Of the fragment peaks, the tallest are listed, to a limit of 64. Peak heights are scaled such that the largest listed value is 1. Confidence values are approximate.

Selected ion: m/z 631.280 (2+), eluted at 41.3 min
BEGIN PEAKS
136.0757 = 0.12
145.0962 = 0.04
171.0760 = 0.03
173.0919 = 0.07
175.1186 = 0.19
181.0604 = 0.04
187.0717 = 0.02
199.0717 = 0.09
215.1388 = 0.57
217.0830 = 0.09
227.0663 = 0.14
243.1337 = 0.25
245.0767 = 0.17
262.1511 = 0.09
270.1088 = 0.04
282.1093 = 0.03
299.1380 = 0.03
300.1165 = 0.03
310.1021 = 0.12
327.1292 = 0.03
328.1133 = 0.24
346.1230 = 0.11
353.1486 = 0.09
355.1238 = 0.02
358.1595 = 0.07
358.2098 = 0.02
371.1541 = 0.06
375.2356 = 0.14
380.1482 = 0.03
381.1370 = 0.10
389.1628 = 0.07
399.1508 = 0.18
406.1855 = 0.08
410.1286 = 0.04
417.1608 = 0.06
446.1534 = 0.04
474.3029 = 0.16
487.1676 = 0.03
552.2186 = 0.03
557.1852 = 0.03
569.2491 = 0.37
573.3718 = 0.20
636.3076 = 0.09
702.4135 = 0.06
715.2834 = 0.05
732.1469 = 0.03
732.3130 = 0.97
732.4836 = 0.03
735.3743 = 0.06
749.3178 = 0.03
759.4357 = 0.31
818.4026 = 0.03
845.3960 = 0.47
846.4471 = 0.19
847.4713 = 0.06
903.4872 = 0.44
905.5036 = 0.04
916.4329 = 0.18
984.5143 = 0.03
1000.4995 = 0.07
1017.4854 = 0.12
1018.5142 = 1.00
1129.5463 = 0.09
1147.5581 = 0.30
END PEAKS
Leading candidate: EDTAIYYC[+57.0215]AR - 50%; else EDTALYYC[+57.0215]AR - 50%
Observed mass: 1260.545 Da
Matched peaks (best match): Imm-Y at 136.0757, internal TA-CO at 145.0962, internal TA at 173.0919, y1 at 175.1186, a2 at 217.0830, b2-H2O at 227.0663, b2 at 245.0767, b3-H2O at 328.1133, b3 at 346.1230, y3-NH3 at 389.1628, b4-H2O at 399.1508, y3 at 406.1855, b4 at 417.1608, internal YYC[+57.0215] at 487.1676, y4-NH3 at 552.2186, y4 at 569.2491, y5-NH3 at 715.2834, y5 at 732.3130, y6 at 845.3960, y7 at 916.4329, y8 at 1017.4854

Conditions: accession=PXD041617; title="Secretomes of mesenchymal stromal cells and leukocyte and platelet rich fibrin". The specimen is from Homo sapiens. Proteins were digested with trypsin. Mass spectrometer: LTQ Orbitrap Elite. Fragmentation method: HCD.